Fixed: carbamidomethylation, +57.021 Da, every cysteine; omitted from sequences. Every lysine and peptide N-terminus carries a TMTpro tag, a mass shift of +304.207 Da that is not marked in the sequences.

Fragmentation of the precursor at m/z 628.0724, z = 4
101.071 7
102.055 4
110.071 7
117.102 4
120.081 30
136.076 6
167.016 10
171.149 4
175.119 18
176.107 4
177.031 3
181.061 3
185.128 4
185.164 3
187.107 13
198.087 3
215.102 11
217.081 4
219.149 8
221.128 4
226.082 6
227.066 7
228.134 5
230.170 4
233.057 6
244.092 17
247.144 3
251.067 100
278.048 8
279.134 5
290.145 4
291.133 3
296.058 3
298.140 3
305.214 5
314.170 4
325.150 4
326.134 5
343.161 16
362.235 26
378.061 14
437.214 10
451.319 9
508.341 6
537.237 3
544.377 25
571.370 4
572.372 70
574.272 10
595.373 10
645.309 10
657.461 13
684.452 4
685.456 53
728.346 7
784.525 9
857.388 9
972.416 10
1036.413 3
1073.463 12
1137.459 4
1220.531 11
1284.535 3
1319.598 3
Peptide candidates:
  GPLLVQDVVFTDEM(ox)AHFDR	0.99
Monoisotopic mass: 2508.2644 Da | Precursor mass error: -1.5 ppm | Bonds covered: 12 of 18 | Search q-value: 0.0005
Peak identities:
101.071 7 Imm-Q
102.055 4 Imm-E
110.071 7 Imm-H
117.102 4 unassigned
120.081 30 Imm-F
136.076 6 unassigned
167.016 10 unassigned
171.149 4 unassigned
175.119 18 y1+
176.107 4 unassigned
177.031 3 unassigned
181.061 3 unassigned
185.128 4 unassigned
185.164 3 unassigned
187.107 13 internal-DV-CO
198.087 3 unassigned
215.102 11 internal-DV
217.081 4 internal-TD
219.149 8 internal-VF-CO
221.128 4 unassigned
226.082 6 unassigned
227.066 7 unassigned
228.134 5 internal-VQ
230.170 4 unassigned
233.057 6 unassigned
244.092 17 internal-QD
247.144 3 internal-VF
251.067 100 unassigned
278.048 8 unassigned
279.134 5 unassigned
290.145 4 y2+
291.133 3 unassigned
296.058 3 unassigned
298.140 3 unassigned
305.214 5 whole tag
314.170 4 internal-DVV
325.150 4 unassigned
326.134 5 unassigned
343.161 16 internal-VQD
362.235 26 b1+
378.061 14 unassigned
437.214 10 y3+
451.319 9 unassigned
508.341 6 unassigned
537.237 3 unassigned
544.377 25 a3+
571.370 4 unassigned
572.372 70 b3+
574.272 10 y4+
595.373 10 unassigned
645.309 10 y5+
657.461 13 a4+
684.452 4 unassigned
685.456 53 b4+
728.346 7 y6-CH4SO+
784.525 9 b5+
857.388 9 y7-CH4SO+
972.416 10 y8-CH4SO+
1036.413 3 y8+
1073.463 12 y9-CH4SO+
1137.459 4 y9+
1220.531 11 y10-CH4SO+
1284.535 3 y10+
1319.598 3 y11-CH4SO+

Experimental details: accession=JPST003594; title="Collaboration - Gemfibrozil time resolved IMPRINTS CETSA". Organism of origin: Homo sapiens. Recorded for this sample: strain: PC3; fraction: 8. Protease used: trypsin. Instrument = Q Exactive; fragmentation = HCD.